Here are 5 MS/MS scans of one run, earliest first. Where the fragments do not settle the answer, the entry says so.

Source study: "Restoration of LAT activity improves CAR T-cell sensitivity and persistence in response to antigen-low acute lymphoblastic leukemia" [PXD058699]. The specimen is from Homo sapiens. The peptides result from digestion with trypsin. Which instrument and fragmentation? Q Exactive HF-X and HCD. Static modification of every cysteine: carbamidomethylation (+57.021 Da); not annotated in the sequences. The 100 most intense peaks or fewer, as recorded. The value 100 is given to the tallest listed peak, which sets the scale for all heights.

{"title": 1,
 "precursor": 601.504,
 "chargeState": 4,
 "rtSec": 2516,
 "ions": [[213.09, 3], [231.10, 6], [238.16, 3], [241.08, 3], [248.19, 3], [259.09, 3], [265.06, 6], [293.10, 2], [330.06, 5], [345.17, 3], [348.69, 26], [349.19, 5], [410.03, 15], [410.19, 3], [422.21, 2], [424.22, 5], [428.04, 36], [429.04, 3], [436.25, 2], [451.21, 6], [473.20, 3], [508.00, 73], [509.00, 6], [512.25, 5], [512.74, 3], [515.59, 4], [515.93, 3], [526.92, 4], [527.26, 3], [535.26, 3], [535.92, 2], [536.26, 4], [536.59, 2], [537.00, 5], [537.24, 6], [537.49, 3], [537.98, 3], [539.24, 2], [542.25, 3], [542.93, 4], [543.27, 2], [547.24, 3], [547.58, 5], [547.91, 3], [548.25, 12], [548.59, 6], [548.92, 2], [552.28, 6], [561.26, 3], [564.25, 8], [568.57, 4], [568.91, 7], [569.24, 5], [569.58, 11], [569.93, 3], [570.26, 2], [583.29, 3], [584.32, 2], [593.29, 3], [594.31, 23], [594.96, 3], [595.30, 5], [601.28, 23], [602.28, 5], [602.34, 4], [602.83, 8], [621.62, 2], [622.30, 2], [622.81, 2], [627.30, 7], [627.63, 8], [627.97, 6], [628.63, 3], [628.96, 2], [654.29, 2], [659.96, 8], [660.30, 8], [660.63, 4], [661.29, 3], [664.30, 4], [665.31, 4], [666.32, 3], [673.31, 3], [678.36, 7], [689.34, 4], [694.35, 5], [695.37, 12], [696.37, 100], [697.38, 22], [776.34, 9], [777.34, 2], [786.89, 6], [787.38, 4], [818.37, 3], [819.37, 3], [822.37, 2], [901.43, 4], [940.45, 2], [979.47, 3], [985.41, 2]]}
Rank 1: EEPS(+79.97)PLNLSHHT(+79.97)PDHQGEGR(+6.02) (90%)
Molecular formula: C87[13C]6H143N31O40P2 | Intensity explained: 9%
Ion assignments: a2 (231.10); y2 (238.16); b2-H2O (241.08); b2 (259.09); y6^2 (345.17); y3-H2O (349.19); y4 (424.22); y8^2 (451.21); y5-NH3 (535.26); y5 (552.28); y10-H3PO4^2 (561.26); y19^4 (569.24); y12-H3PO4^2 (673.31); y6 (689.34); y8 (901.43)

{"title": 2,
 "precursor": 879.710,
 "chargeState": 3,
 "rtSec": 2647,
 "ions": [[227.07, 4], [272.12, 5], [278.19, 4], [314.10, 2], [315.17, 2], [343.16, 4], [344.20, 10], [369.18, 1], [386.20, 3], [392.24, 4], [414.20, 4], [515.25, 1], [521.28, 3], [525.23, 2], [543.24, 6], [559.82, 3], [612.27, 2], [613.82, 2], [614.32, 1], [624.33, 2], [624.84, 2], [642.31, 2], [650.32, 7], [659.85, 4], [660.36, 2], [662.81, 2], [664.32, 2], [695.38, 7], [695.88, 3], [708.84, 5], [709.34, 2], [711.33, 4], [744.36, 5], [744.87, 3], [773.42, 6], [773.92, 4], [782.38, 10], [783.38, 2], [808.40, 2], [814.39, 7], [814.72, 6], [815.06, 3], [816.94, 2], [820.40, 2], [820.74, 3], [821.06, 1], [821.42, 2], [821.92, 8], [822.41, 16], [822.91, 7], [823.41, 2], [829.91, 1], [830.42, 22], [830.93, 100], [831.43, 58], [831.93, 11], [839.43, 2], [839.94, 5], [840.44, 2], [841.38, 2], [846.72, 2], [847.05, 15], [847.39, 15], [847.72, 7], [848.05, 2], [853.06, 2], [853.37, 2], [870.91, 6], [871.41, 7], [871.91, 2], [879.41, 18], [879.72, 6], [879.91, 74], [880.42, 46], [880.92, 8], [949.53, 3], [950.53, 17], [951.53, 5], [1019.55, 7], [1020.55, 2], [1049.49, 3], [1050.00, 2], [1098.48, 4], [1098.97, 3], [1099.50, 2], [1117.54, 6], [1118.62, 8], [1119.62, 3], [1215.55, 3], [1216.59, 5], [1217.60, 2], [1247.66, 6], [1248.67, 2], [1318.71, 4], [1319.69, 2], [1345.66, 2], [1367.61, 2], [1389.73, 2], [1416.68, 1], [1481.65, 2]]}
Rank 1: R(+6.02)S(+79.97)VQEGENPDDGVR(+6.02)GS(+79.97)PPEDYR(+6.02) (60%)
Ion assignments: y2 (344.20); y11-H3PO4^2 (613.82); y11-H3PO4^2 iso1 (614.32); y11^2 (662.81); y6 (782.38); y6 iso1 (783.38); parent-H3PO4^3 (847.05); parent-H3PO4^3 iso1 (847.39); parent-H3PO4^3 iso2 (847.72); parent-H3PO4^3 iso3 (848.05); b20-H3PO4^2 (1098.48)

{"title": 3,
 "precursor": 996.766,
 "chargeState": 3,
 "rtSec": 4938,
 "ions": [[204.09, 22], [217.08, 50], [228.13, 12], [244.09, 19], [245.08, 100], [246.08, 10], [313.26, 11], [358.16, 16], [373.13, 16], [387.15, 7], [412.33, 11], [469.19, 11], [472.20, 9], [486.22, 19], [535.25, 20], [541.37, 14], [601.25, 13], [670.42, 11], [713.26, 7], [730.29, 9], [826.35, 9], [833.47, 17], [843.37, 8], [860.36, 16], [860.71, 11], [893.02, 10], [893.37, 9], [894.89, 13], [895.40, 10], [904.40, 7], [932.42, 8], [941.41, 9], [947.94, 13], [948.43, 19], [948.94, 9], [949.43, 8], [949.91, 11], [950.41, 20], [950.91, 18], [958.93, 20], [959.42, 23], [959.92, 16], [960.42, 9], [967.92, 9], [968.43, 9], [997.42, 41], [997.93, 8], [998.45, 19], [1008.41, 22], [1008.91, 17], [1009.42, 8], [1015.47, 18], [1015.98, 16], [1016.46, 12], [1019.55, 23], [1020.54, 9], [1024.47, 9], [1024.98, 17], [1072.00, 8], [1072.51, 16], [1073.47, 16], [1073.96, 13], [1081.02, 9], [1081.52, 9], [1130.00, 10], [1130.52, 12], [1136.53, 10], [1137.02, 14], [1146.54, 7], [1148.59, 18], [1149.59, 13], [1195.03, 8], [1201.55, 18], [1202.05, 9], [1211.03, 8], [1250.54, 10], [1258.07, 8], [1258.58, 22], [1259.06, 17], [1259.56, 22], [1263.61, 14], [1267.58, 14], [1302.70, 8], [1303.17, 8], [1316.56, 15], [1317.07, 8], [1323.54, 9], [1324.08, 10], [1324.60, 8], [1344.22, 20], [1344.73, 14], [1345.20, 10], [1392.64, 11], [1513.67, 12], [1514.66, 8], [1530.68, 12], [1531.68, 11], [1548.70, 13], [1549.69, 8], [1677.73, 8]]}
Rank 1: DELNEELIQEESS(+79.97)EDEGEYEEVR(+6.02)K(+4.03) (80%); alternatively DELNEELIQEES(+79.97)SEDEGEYEEVR(+6.02)K(+4.03) (15%)
Ion assignments, taking the likeliest candidate: a2 (217.08); internal LN (228.13); internal NE (244.09); b2 (245.08); b2 iso1 (246.08); y2 (313.26); b3 (358.16); internal NEE (373.13); internal QEE (387.15); y3 (412.33); b4 (472.20); internal ELNE (486.22); y4 (541.37); b5 (601.25); y5 (670.42); b6-NH3 (713.26); b6 (730.29); b7-NH3 (826.35); y6 (833.47); b7 (843.37); y16-H3PO4^2 (967.92); y16-NH3^2 (1008.41); y16-NH3^2 iso1 (1008.91); y8 (1019.55); y8 iso1 (1020.54); y17-H3PO4^2 (1024.47); y17-H3PO4^2 iso1 (1024.98); y17^2 (1073.47); y17^2 iso1 (1073.96); y18-H3PO4^2 (1081.02); y18-H3PO4^2 iso1 (1081.52); y18^2 (1130.00); y9 (1148.59); y9 iso1 (1149.59); y20^2 (1259.06); y20^2 iso1 (1259.56); y10 (1263.61); b11-H2O (1324.60); y11 (1392.64); y13-H3PO4 (1548.70); y13-H3PO4 iso1 (1549.69); y14-H3PO4 (1677.73)

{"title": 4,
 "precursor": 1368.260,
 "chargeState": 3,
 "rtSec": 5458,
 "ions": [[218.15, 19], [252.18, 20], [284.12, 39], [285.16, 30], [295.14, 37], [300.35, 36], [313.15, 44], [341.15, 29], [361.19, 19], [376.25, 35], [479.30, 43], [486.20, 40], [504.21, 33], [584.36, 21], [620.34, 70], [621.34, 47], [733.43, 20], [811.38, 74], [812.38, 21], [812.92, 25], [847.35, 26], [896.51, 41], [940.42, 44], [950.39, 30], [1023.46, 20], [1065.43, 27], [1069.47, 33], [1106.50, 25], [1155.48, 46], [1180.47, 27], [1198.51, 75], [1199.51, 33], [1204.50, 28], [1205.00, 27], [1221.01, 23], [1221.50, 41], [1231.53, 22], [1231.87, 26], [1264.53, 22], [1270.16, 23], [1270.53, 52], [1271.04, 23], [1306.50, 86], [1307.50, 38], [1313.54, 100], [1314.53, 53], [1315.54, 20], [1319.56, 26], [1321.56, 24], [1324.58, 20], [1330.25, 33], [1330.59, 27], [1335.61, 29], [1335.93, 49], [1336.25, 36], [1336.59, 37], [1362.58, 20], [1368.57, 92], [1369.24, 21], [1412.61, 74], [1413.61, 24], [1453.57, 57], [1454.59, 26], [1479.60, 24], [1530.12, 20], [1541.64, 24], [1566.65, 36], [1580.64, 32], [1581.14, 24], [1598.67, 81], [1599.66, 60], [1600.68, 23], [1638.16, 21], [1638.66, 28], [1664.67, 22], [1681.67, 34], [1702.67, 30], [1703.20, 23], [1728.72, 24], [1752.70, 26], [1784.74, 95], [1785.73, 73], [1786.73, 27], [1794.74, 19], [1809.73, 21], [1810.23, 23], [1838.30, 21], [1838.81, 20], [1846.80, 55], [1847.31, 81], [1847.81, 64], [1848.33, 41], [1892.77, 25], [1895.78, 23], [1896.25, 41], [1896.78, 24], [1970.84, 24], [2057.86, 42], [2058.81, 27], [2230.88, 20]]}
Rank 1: GPGTPGPVAR(+6.02)PS(+79.97)YSSFTQGDSWGEGEVDEEEGCDQVAR(+6.02) (30%); alternatively GPGTPGPVAR(+6.02)PSYS(+79.97)SFTQGDSWGEGEVDEEEGCDQVAR(+6.02) (25%); alternatively GPGTPGPVAR(+6.02)PSYSS(+79.97)FTQGDSWGEGEVDEEEGCDQVAR(+6.02) (20%); alternatively GPGTPGPVAR(+6.02)PSYSSFT(+79.97)QGDSWGEGEVDEEEGCDQVAR(+6.02) (5%)
Ion assignments, taking the likeliest candidate: y2 (252.18); a4 (285.16); b4-H2O (295.14); b4 (313.15); y4 (479.30); internal PGPVAR(+6.02) (584.36); y7 (811.38); y7 iso1 (812.38); b10 (896.51); y8 (940.42); b20^2 (1023.46); y9 (1069.47); y10 (1198.51); y10 iso1 (1199.51); y22-NH3^2 (1221.50); y11 (1313.54); y11 iso1 (1314.53); y11 iso2 (1315.54); parent-H3PO4^3 (1335.61); parent-NH3^3 (1362.58); y12 (1412.61); y12 iso1 (1413.61); y13 (1541.64); y14-H2O (1580.64); y14 (1598.67); y14 iso1 (1599.66); y14 iso2 (1600.68); b31-NH3^2 (1638.16); b31-NH3^2 iso1 (1638.66); y16 (1784.74); y16 iso1 (1785.73); y16 iso2 (1786.73); y33-H2O^2 (1838.30); y33-H2O^2 iso1 (1838.81); y34-H3PO4^2 (1846.80); y34-H3PO4^2 iso1 (1847.31); y34-H3PO4^2 iso2 (1847.81); y34-H3PO4^2 iso3 (1848.33); y34^2 (1895.78); y17 (1970.84); y18 (2057.86)

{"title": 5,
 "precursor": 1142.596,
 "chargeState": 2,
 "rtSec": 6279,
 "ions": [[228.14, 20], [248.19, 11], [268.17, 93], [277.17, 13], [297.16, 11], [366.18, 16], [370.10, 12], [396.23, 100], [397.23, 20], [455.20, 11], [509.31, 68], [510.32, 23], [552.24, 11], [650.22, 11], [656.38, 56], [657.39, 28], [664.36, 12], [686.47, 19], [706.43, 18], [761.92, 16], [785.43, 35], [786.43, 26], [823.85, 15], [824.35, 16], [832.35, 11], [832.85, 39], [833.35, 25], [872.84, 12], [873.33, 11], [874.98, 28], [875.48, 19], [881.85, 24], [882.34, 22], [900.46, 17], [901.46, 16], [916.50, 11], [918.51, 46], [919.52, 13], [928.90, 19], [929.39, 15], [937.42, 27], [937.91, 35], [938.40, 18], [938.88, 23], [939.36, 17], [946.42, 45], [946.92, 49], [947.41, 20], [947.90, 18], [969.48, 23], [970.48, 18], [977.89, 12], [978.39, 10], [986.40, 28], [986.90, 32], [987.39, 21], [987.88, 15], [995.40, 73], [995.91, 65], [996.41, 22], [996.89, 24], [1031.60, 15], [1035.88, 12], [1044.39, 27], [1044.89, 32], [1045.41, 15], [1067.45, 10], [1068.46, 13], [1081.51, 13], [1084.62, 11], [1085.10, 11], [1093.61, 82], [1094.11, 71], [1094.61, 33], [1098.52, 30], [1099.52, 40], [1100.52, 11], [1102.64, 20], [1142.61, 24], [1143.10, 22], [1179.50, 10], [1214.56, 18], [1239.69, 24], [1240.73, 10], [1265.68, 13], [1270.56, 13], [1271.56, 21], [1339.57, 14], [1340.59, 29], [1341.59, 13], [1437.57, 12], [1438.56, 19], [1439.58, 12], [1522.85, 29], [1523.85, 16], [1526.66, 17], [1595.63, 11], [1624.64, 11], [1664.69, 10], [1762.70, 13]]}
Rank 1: LLAGT(+79.97)PEPSVHALPDALNNLR(+6.02) (99%)
Molecular formula: C91[13C]6H161N28O33P | Intensity explained: 21%
Ion assignments: b7-H3PO4 (664.36); y6 (706.43); y14^2 (761.92); y16^2 (874.98); y16^2 iso1 (875.48); y17-H3PO4^2 (916.50); y8 (918.51); y8 iso1 (919.52); b9 (946.42); y9 (1031.60); y10-H2O (1084.62); parent-H3PO4^2 (1093.61); parent-H3PO4^2 iso1 (1094.11); parent-H3PO4^2 iso2 (1094.61); y10 (1102.64); y11 (1239.69); y14 (1522.85); y14 iso1 (1523.85)